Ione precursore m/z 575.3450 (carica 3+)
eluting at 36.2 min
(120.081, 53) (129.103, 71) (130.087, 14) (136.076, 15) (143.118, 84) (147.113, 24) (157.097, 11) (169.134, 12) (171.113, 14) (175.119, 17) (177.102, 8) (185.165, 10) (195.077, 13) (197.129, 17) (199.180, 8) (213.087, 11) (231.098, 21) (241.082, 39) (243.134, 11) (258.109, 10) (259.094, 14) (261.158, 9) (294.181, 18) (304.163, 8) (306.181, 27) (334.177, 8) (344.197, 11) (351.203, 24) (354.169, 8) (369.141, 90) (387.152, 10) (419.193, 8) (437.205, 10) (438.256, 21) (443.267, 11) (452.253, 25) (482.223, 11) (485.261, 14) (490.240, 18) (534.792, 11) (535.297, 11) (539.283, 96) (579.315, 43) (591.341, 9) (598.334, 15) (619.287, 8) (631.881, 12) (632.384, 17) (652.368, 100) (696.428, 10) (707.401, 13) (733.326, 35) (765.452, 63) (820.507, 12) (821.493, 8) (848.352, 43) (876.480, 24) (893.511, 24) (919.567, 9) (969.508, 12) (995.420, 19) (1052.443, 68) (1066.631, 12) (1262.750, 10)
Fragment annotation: 143.12 -> a1, 129.10 -> y1-18, 120.08 -> immonium F, 579.32 -> y5, 306.18 -> a2, 147.11 -> y1, 294.18 -> y2, 632.38 -> y11^2 13C, 136.08 -> immonium Y, 171.11 -> b1, 130.09 -> y1-17, 631.88 -> y11^2, 1066.63 -> y9, 443.27 -> PVFV internal, 344.20 -> PVF internal, 1262.75 -> y11, 919.57 -> y8, 334.18 -> b2
First choice: (cam)-LYKPVFVLKPTSFK
Assignment confidence: 75%
Observed mass: 1723.013 Da

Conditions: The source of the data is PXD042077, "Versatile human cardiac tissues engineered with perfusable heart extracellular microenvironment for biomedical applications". Biological source: Sus scrofa domesticus. Sample conditions: material: decellularized heart extracellular matrix hydrogel. Peptides were generated by digestion with trypsin. Mass spectrometer: Q Exactive HF. Fragmentation method: HCD.